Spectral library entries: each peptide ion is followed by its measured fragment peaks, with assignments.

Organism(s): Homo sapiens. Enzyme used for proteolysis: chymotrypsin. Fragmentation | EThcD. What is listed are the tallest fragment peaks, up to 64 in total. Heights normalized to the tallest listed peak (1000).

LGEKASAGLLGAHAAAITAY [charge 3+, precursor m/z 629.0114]
```text
pic 178.316 / 1000
pic 1256.516 / 873
pic 766.435 / 533 = b17++
pic 1699.902 / 233 = z18+H
pic 173.092 / 221
pic 849.953 / 218 = z18++
pic 354.167 / 202 = y3
pic 1125.445 / 183
pic 178.323 / 174
pic 844.489 / 166 = c9
pic 1532.866 / 146
pic 1042.543 / 146 = z11
pic 1504.870 / 141
pic 1239.485 / 139
pic 731.407 / 136 = c8
pic 182.081 / 125 = y1
pic 860.992 / 117 = c19++
pic 825.475 / 108 = c18++
pic 878.965 / 107 = z19++ 13C
pic 1255.508 / 102
pic 1117.467 / 99
pic 852.478 / 96 = b19++
pic 957.575 / 93 = c10
pic 1155.627 / 92 = z12
pic 1572.293 / 83
pic 785.935 / 79
pic 718.402 / 75 = c16++
pic 1212.516 / 75
pic 1284.690 / 75 = z14+H
pic 1570.868 / 74 = z17+H
pic 1048.193 / 74
pic 1531.854 / 73 = b17
pic 445.278 / 72 = c4
pic 1442.764 / 70 = z16+H
pic 816.956 / 70 = b18++
pic 1548.896 / 70 = c17
pic 544.974 / 69
pic 775.449 / 68 = c17++ 13C
pic 562.982 / 67
pic 1364.764 / 66 = c15
pic 1256.667 / 66
pic 1721.977 / 66
pic 878.461 / 66 = z19++
pic 1441.757 / 63 = z16
pic 1550.894 / 63
pic 1018.395 / 62
pic 774.949 / 60 = c17++
pic 1210.514 / 56
pic 1571.272 / 56
pic 1242.538 / 55
pic 603.346 / 53 = c6
pic 1370.708 / 52 = z15
pic 1257.647 / 51
pic 1213.634 / 50
pic 1704.948 / 49
pic 1217.548 / 45
pic 623.679 / 45
pic 1649.936 / 45 = c18
pic 343.403 / 43
pic 388.086 / 41
pic 554.022 / 39
pic 267.231 / 36
```
Confidence in the match: high, 99%

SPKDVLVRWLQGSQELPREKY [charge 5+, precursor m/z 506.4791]
```text
pic 178.318 / 1000
pic 544.308 / 471 = c5
pic 994.040 / 257
pic 662.694 / 226 = z16+++
pic 592.085 / 185
pic 696.051 / 179 = z17+++ 13C
pic 445.241 / 163 = c4
pic 549.824 / 152 = c9++
pic 592.335 / 150
pic 1101.088 / 147 = b19-H2O++
pic 870.973 / 136 = c15++
pic 606.867 / 132
pic 497.216 / 131
pic 806.451 / 130 = c14++
pic 330.213 / 126 = c3
pic 746.076 / 125 = c19+++
pic 887.961 / 125
pic 490.056 / 123
pic 809.911 / 122 = z13++ 13C
pic 456.785 / 121 = c8++
pic 695.717 / 116 = z17+++
pic 489.056 / 112
pic 603.807 / 100 = y10++
pic 789.438 / 98 = z6
pic 698.906 / 98 = c12++
pic 280.174 / 87
pic 575.299 / 87 = y9++
pic 670.898 / 86
pic 1054.091 / 86 = c18++
pic 734.059 / 83 = z18+++
pic 1488.405 / 80
pic 716.373 / 80 = z12++
pic 279.170 / 79
pic 395.147 / 79
pic 1668.238 / 78
pic 660.332 / 78
pic 488.285 / 76
pic 613.378 / 75
pic 1461.815 / 74
pic 1035.070 / 73
pic 1146.519 / 72
pic 809.411 / 72 = z13++
pic 229.617 / 70
pic 758.958 / 70
pic 1100.585 / 69 = z18++
pic 502.476 / 69
pic 797.851 / 68
pic 461.220 / 68
pic 1119.111 / 66
pic 373.696 / 66
pic 539.262 / 66
pic 615.080 / 65
pic 457.058 / 65
pic 214.480 / 65
pic 654.220 / 64
pic 649.016 / 64
pic 769.372 / 64
pic 581.330 / 63
pic 404.136 / 63
pic 756.462 / 62 = c7
pic 190.035 / 61
pic 497.247 / 60
pic 300.585 / 60
pic 216.731 / 59
```
Confidence in the match: high, 99%

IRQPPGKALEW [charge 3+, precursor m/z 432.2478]
```text
pic 666.405 / 1000 = c6
pic 554.336 / 995 = c10++
pic 545.822 / 809 = b10++
pic 287.219 / 383 = c2
pic 1009.522 / 368 = z9
pic 1091.644 / 352
pic 794.499 / 350 = c7
pic 188.071 / 311
pic 1108.669 / 259
pic 978.621 / 241 = c9
pic 205.097 / 228 = y1
pic 864.506 / 225
pic 583.316 / 216 = z10++
pic 865.534 / 214 = c8
pic 178.316 / 209
pic 489.814 / 203 = c9++
pic 1064.655 / 185
pic 1063.650 / 169
pic 749.430 / 167
pic 1166.632 / 147 = z10+H
pic 1236.686 / 137
pic 609.383 / 127 = c5
pic 586.347 / 120
pic 530.305 / 116
pic 863.499 / 97
pic 1107.662 / 97 = c10
pic 687.359 / 95 = z6
pic 847.481 / 94
pic 415.255 / 93
pic 426.244 / 92 = parent-H2O+++
pic 532.328 / 89
pic 178.322 / 72
pic 1025.540 / 71 = y9
pic 502.823 / 69
pic 863.449 / 66
pic 846.426 / 65
pic 1074.618 / 63
pic 618.365 / 61
pic 800.431 / 59 = y7
pic 734.396 / 57
pic 897.482 / 57 = y8
pic 703.377 / 50 = y6
pic 233.149 / 49
pic 502.243 / 47 = z4
pic 603.346 / 46
pic 617.865 / 45
pic 320.919 / 43
pic 534.266 / 42
pic 159.092 / 40 = imm. W
pic 1090.639 / 39 = b10
pic 793.491 / 37 = c7-H
pic 565.369 / 36
pic 714.393 / 36
pic 416.037 / 35
pic 329.182 / 34
pic 481.301 / 33 = b9++
pic 228.134 / 33
pic 489.310 / 33
pic 1080.675 / 32
pic 750.488 / 32
pic 504.296 / 30
pic 313.235 / 29
pic 567.344 / 27
pic 472.277 / 27
```
Confidence in the match: high, 99%